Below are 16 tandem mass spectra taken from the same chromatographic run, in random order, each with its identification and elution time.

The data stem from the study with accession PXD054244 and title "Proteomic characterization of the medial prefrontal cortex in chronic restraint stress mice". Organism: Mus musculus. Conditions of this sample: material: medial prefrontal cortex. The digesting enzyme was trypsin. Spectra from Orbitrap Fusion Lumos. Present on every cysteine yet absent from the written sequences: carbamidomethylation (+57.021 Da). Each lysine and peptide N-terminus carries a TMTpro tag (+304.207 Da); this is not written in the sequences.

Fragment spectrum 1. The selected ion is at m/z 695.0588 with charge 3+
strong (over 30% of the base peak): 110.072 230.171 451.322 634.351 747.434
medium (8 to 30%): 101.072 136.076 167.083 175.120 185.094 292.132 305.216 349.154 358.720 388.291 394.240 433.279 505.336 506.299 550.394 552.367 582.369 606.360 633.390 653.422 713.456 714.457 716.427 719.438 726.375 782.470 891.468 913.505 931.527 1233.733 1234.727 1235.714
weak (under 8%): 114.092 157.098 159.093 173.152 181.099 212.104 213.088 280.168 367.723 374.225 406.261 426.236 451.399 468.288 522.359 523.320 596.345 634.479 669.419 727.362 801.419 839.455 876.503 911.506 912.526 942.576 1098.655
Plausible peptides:
1. SGGQLPSLQEETTK (prob. 0.99)
Peak assignments:
* 101.072 = imm. Q
* 305.216 = intact tag
* 426.236 = internal QLPS
* 451.322 = y(1)
* 506.299 = b(3)
* 552.367 = y(2)
* 606.360 = a(4)
* 634.351 = b(4)
* 653.422 = y(3)
* 719.438 = a(5)
* 747.434 = b(5)
* 782.470 = y(4)
* 911.506 = y(5)
* 913.505 = b(7)-H2O
* 931.527 = b(7)
Recorded at 34.9 min

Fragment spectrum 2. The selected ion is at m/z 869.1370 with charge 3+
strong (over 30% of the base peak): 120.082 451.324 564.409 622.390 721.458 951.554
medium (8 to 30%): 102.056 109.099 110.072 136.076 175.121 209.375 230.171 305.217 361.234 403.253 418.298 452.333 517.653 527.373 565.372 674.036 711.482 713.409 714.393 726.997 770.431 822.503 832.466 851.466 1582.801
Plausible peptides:
1. FLGVTELSAYCEGYFLK (prob. 0.99)
Peak assignments:
* 102.056 = imm. E
* 120.082 = imm. F
* 136.076 = imm. Y
* 305.217 = intact tag
* 451.324 = y(1)
* 564.409 = y(2)
* 565.372 = b(2)
* 622.390 = b(3)
* 711.482 = y(3)
* 721.458 = b(4)
* 822.503 = b(5)
* 951.554 = b(6)
Recorded at 58.3 min

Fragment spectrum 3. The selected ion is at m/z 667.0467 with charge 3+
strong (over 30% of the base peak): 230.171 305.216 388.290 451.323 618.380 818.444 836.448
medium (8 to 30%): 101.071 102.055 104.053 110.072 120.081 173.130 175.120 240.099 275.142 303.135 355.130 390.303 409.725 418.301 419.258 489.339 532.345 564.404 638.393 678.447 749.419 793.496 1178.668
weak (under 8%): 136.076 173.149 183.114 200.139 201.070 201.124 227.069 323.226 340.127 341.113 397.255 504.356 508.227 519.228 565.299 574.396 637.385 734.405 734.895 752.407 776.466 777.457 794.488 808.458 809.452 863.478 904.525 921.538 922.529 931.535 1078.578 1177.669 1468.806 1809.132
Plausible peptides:
1. LAEMSLEQDNIK (prob. 0.90)
Peak assignments:
* 101.071 = imm. Q
* 102.055 = imm. E
* 104.053 = imm. M
* 173.130 = internal SL-CO
* 183.114 = internal SL-H2O
* 201.124 = internal SL
* 305.216 = intact tag
* 390.303 = a(1)
* 418.301 = b(1)
* 451.323 = y(1)
* 489.339 = b(2)
* 564.404 = y(2)
* 618.380 = b(3)
* 678.447 = y(3)
* 749.419 = b(4)
* 808.458 = a(5)
* 818.444 = b(5)-H2O
* 836.448 = b(5)
* 921.538 = y(5)
* 931.535 = b(6)-H2O
* 1078.578 = b(7)
Recorded at 42.9 min

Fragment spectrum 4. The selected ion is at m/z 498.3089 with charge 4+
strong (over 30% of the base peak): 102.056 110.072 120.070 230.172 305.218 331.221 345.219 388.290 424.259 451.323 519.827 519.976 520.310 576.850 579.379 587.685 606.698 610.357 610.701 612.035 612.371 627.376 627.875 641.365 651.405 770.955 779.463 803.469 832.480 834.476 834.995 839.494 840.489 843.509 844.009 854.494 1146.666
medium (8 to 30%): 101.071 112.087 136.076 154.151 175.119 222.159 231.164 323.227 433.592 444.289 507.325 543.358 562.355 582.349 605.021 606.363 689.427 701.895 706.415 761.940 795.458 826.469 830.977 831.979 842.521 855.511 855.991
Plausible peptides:
1. RVEPLRNELQK (prob. 0.99)
Peak assignments:
* 101.071 = imm. Q
* 102.056 = imm. E
* 112.087 = imm. R-NH3
* 231.164 = b(1)(2+)
* 305.218 = intact tag
* 345.219 = b(3)(2+)
* 433.592 = b(8)(3+)
* 451.323 = y(1)
* 519.827 = b(6)-NH3(2+)
* 543.358 = b(2)-NH3
* 562.355 = y(2)-NH3
* 576.850 = b(7)-NH3(2+)
* 579.379 = y(2)
* 641.365 = b(8)-NH3(2+)
* 651.405 = y(8)(2+)
* 689.427 = b(3)
* 706.415 = b(9)(2+)
* 761.940 = b(10)-NH3(2+)
Recorded at 26.2 min

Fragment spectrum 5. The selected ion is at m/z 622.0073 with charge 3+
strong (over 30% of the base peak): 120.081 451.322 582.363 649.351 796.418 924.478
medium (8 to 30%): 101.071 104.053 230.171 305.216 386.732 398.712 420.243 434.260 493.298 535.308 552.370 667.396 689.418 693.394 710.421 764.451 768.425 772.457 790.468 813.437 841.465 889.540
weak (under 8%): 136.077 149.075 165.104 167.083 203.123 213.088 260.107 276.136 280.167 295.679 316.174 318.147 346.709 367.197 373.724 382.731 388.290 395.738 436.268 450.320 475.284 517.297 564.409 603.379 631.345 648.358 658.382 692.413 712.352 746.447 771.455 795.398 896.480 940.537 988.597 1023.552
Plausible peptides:
1. ETNFQVMQMK (prob. 0.99)
Peak assignments:
* 101.071 = imm. Q
* 104.053 = imm. M
* 120.081 = imm. F
* 260.107 = internal MQ
* 276.136 = internal FQ
* 305.216 = intact tag
* 434.260 = b(1)
* 451.322 = y(1)
* 517.297 = b(2)-H2O
* 535.308 = b(2)
* 582.363 = y(2)
* 631.345 = b(3)-H2O
* 649.351 = b(3)
* 692.413 = y(3)-H2O
* 693.394 = y(3)-NH3
* 710.421 = y(3)
* 768.425 = a(4)
* 796.418 = b(4)
* 841.465 = y(4)
* 896.480 = a(5)
* 924.478 = b(5)
* 940.537 = y(5)
* 1023.552 = b(6)
Probably co-isolated: STPVTVVLPDTK, 3+, precursor 622.38. Ions: b(2) 493.298, y(2) 552.370, y(3) 667.396, b(4) 689.418, y(4) 764.451, b(5) 790.468, b(6) 889.540
Recorded at 40.4 min

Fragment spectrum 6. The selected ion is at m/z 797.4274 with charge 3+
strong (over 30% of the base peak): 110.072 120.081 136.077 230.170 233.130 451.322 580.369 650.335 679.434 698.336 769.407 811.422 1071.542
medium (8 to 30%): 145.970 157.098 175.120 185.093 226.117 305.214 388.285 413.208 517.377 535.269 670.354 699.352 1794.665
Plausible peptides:
1. DDYIPYPSIDEVVEK (prob. 0.99)
Peak assignments:
* 136.077 = imm. Y
* 157.098 = internal PS-CO
* 185.093 = internal PS
* 305.214 = intact tag
* 413.208 = internal PSID
* 451.322 = y(1)
* 535.269 = b(2)
* 580.369 = y(2)
* 679.434 = y(3)
* 698.336 = b(3)
* 811.422 = b(4)
* 1071.542 = b(6)
Recorded at 50.3 min

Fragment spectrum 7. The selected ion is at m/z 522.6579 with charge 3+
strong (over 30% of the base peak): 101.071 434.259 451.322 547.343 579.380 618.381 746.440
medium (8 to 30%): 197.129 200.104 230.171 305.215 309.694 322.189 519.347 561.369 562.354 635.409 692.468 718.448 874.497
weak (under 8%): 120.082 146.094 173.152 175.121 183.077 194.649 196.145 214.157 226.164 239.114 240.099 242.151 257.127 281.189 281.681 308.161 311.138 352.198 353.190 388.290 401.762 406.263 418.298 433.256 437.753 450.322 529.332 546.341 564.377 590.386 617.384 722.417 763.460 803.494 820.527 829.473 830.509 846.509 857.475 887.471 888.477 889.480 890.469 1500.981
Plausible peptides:
1. ELAQQIQK (prob. 0.99)
Peak assignments:
* 101.071 = imm. Q
* 200.104 = internal AQ
* 214.157 = internal QI-CO
* 226.164 = y(1)(2+)
* 242.151 = internal QI
* 257.127 = internal QQ
* 281.681 = y(2)-NH3(2+)
* 305.215 = intact tag
* 406.263 = a(1)
* 434.259 = b(1)
* 451.322 = y(1)
* 519.347 = a(2)
* 529.332 = b(2)-H2O
* 547.343 = b(2)
* 561.369 = y(2)-H2O
* 562.354 = y(2)-NH3
* 579.380 = y(2)
* 590.386 = a(3)
* 618.381 = b(3)
* 692.468 = y(3)
* 718.448 = a(4)
* 746.440 = b(4)
* 803.494 = y(4)-NH3
* 820.527 = y(4)
* 846.509 = a(5)
* 857.475 = b(5)-NH3
* 874.497 = b(5)
Recorded at 31.4 min

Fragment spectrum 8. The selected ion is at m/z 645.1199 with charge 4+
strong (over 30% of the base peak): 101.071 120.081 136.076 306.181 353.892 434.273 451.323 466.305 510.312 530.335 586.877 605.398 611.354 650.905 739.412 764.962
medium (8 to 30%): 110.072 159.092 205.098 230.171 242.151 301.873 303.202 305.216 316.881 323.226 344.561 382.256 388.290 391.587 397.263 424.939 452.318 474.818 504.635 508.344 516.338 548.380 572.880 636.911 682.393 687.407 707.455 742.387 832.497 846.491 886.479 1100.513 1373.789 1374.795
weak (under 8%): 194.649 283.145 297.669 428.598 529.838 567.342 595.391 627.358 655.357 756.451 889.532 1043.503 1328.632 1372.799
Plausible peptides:
1. KGHQLQLDYFGACK (prob. 0.99)
Peak assignments:
* 101.071 = imm. Q
* 110.072 = imm. H
* 120.081 = imm. F
* 136.076 = imm. Y
* 205.098 = internal FG
* 242.151 = internal QL
* 297.669 = y(2)-NH3(2+)
* 305.216 = intact tag
* 306.181 = y(2)(2+)
* 353.892 = b(4)(3+)
* 391.587 = b(5)(3+)
* 434.273 = b(6)(3+)
* 451.323 = y(1)
* 466.305 = b(3)(2+)
* 510.312 = b(8)(3+)
* 530.335 = b(4)(2+)
* 586.877 = b(5)(2+)
* 611.354 = y(2)
* 650.905 = b(6)(2+)
* 682.393 = y(3)
* 707.455 = b(7)(2+)
* 739.412 = y(4)
* 756.451 = b(8)-NH3(2+)
* 764.962 = b(8)(2+)
* 846.491 = b(9)(2+)
* 886.479 = y(5)
Recorded at 35.4 min

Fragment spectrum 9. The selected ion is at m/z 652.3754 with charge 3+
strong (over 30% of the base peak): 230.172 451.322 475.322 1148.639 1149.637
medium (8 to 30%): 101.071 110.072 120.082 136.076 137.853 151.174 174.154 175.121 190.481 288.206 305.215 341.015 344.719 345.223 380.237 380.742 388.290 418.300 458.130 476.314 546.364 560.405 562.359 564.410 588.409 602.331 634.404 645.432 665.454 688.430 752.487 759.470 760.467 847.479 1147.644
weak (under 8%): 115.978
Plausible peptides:
1. LGLGDSNNQSTLK (prob. 0.99)
Peak assignments:
* 101.071 = imm. Q
* 305.215 = intact tag
* 418.300 = b(1)
* 451.322 = y(1)
* 475.322 = b(2)
* 560.405 = a(3)
* 564.410 = y(2)
* 588.409 = b(3)
* 645.432 = b(4)
* 665.454 = y(3)
* 752.487 = y(4)
* 760.467 = b(5)
* 847.479 = b(6)
Recorded at 35.6 min

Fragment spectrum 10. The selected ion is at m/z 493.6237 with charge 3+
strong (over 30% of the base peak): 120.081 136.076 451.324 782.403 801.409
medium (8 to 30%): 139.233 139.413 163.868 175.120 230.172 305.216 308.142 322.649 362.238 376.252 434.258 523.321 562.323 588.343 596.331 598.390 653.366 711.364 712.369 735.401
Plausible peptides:
1. GSFGEVFK (prob. 0.99)
Peak assignments:
* 120.081 = imm. F
* 305.216 = intact tag
* 362.238 = b(1)
* 451.324 = y(1)
* 596.331 = b(3)
* 598.390 = y(2)
* 653.366 = b(4)
* 782.403 = b(5)
Recorded at 41.8 min

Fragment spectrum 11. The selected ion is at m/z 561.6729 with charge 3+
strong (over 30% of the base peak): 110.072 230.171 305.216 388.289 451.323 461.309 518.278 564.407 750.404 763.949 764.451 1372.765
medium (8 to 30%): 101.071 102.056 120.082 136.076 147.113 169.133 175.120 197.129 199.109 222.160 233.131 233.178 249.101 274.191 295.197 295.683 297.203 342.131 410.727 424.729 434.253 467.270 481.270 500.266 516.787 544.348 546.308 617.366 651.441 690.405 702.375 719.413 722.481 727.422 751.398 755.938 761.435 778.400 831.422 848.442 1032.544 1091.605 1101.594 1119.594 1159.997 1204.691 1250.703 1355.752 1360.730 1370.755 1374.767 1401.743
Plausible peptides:
1. REEELASLK (prob. 0.99)
Peak assignments:
* 102.056 = imm. E
* 274.191 = y(2)-NH3(2+)
* 295.683 = b(2)(2+)
* 305.216 = intact tag
* 424.729 = b(4)(2+)
* 451.323 = y(1)
* 461.309 = b(1)
* 481.270 = b(5)(2+)
* 516.787 = b(6)(2+)
* 564.407 = y(2)
* 651.441 = y(3)
* 702.375 = b(3)-NH3
* 719.413 = b(3)
* 722.481 = y(4)
* 831.422 = b(4)-NH3
* 848.442 = b(4)
* 1032.544 = b(6)
* 1091.605 = a(7)
* 1101.594 = b(7)-H2O
* 1119.594 = b(7)
* 1204.691 = y(8)-H2O
Recorded at 30.1 min

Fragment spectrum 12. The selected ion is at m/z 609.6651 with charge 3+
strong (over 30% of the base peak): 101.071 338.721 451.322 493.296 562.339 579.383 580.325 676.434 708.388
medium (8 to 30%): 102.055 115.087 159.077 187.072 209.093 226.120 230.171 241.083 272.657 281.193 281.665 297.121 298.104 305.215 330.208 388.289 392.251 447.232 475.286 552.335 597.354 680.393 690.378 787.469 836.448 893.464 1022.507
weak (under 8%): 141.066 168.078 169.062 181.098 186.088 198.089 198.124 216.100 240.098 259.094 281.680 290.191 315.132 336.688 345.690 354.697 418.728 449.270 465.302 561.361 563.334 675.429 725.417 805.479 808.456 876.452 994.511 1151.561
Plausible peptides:
1. STSQQGEEPQK (prob. 0.99)
Peak assignments:
* 101.071 = imm. Q
* 102.055 = imm. E
* 159.077 = internal GE-CO
* 169.062 = internal GE-H2O
* 186.088 = internal QG
* 187.072 = internal GE
* 198.089 = internal SQ-H2O
* 198.124 = internal PQ-CO
* 216.100 = internal SQ
* 226.120 = internal PQ
* 241.083 = internal EE-H2O
* 259.094 = internal EE
* 281.680 = y(2)-NH3(2+)
* 290.191 = y(2)(2+)
* 297.121 = internal QGE-H2O
* 305.215 = intact tag
* 315.132 = internal QGE
* 330.208 = y(3)-NH3(2+)
* 338.721 = y(3)(2+)
* 392.251 = b(1)
* 451.322 = y(1)
* 465.302 = a(2)
* 475.286 = b(2)-H2O
* 493.296 = b(2)
* 552.335 = a(3)
* 579.383 = y(2)
* 580.325 = b(3)
* 676.434 = y(3)
* 680.393 = a(4)
* 690.378 = b(4)-H2O
* 708.388 = b(4)
* 787.469 = y(4)-H2O
* 805.479 = y(4)
* 808.456 = a(5)
* 836.448 = b(5)
* 876.452 = b(6)-NH3
* 893.464 = b(6)
* 994.511 = a(7)
* 1022.507 = b(7)
* 1151.561 = b(8)
Recorded at 21.2 min

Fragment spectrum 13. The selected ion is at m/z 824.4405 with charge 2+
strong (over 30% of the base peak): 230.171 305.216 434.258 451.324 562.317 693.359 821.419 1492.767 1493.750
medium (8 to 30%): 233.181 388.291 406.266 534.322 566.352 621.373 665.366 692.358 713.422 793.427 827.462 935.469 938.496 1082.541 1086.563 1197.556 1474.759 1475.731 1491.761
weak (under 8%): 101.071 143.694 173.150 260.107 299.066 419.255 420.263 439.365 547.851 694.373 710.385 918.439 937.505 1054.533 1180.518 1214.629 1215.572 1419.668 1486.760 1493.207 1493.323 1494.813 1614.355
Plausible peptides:
1. EQMQNFDK (prob. 0.99)
Peak assignments:
* 101.071 = imm. Q
* 260.107 = internal QM
* 305.216 = intact tag
* 406.266 = a(1)
* 434.258 = b(1)
* 451.324 = y(1)
* 534.322 = a(2)
* 562.317 = b(2)
* 566.352 = y(2)
* 665.366 = a(3)
* 693.359 = b(3)
* 713.422 = y(3)
* 793.427 = a(4)
* 821.419 = b(4)
* 827.462 = y(4)
* 918.439 = b(5)-NH3
* 935.469 = b(5)
* 937.505 = y(5)-H2O
* 938.496 = y(5)-NH3
* 1054.533 = a(6)
* 1082.541 = b(6)
* 1086.563 = y(6)
* 1180.518 = b(7)-NH3
* 1197.556 = b(7)
* 1214.629 = y(7)
Recorded at 30.9 min

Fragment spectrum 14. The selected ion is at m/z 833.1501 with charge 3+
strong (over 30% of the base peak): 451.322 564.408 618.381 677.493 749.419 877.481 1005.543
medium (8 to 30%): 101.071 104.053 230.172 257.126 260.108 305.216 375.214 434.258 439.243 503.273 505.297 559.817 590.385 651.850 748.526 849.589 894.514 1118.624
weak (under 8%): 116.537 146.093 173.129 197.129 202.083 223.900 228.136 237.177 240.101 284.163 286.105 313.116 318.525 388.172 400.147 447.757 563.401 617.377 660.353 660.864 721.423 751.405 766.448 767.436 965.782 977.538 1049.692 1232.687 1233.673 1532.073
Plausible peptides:
1. EALMQQLNSESLTALLK (prob. 0.99)
Peak assignments:
* 101.071 = imm. Q
* 104.053 = imm. M
* 202.083 = internal NS
* 228.136 = internal LN
* 257.126 = internal QQ
* 260.108 = internal MQ
* 305.216 = intact tag
* 434.258 = b(1)
* 451.322 = y(1)
* 505.297 = b(2)
* 564.408 = y(2)
* 590.385 = a(3)
* 618.381 = b(3)
* 677.493 = y(3)
* 721.423 = a(4)
* 748.526 = y(4)
* 749.419 = b(4)
* 849.589 = y(5)
* 877.481 = b(5)
* 1005.543 = b(6)
* 1049.692 = y(7)
* 1118.624 = b(7)
Recorded at 58.0 min

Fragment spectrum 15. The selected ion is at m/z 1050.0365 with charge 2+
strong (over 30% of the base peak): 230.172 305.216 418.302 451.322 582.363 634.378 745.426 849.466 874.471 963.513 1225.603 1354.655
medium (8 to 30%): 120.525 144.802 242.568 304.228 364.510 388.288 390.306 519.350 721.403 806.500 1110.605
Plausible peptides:
1. LTDSQNFDEYMK (prob. 0.99)
Peak assignments:
* 305.216 = intact tag
* 390.306 = a(1)
* 418.302 = b(1)
* 451.322 = y(1)
* 519.350 = b(2)
* 582.363 = y(2)
* 634.378 = b(3)
* 721.403 = b(4)
* 745.426 = y(3)
* 849.466 = b(5)
* 874.471 = y(4)
* 963.513 = b(6)
* 1225.603 = b(8)
* 1354.655 = b(9)
Recorded at 43.1 min

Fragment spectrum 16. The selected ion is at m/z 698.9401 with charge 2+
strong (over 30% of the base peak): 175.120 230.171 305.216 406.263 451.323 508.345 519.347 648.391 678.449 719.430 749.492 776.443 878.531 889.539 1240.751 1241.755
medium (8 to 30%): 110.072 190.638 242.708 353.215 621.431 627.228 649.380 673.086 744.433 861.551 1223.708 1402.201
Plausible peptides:
1. TIEAGIGK (prob. 0.99)
Peak assignments:
* 305.216 = intact tag
* 406.263 = b(1)
* 451.323 = y(1)
* 508.345 = y(2)
* 519.347 = b(2)
* 621.431 = y(3)
* 648.391 = b(3)
* 678.449 = y(4)
* 719.430 = b(4)
* 749.492 = y(5)
* 776.443 = b(5)
* 878.531 = y(6)
* 889.539 = b(6)
Recorded at 32.3 min